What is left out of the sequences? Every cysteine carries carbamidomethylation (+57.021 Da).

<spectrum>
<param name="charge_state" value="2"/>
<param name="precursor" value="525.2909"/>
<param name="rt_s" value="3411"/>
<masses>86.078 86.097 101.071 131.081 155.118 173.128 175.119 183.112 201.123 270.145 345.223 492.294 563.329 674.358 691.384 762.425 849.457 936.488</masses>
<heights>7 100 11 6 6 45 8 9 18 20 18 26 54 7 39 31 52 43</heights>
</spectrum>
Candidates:
- LSSAQAFGLR: 99%
PTMs: none
Precursor mass error: +0.7 ppm
Share of listed intensity explained: 96%
Backbone bonds with an ion: 8 of 9
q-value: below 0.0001
Protein: ABC transporter ATP-binding protein (NMQ05_11845, A0ACD4B2I8)
Position in protein: 371-380
Precursor neutral mass: 1048.567 Da
Peak assignments: 175.12 = y1 +R; 345.22 = y3 +GL; 492.29 = y4 +F; 563.33 = y5 +A; 691.38 = y6 +Q; 762.43 = y7 +A; 849.46 = y8 +S; 936.49 = y9 +S; 201.12 = b2 +LS; 674.36 = y6-NH3; 183.11 = b2-H2O; 270.15 = b3-H2O; 173.13 = a2; 86.10 = immonium L/I; 101.07 = immonium Q

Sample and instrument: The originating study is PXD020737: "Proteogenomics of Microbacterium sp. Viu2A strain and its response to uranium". The sample originates from Microbacterium sp. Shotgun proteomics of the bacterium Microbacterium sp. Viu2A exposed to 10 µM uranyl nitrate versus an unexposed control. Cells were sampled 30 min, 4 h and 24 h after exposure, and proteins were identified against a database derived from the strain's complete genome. Proteins were digested with trypsin. Measured on Q Exactive HF.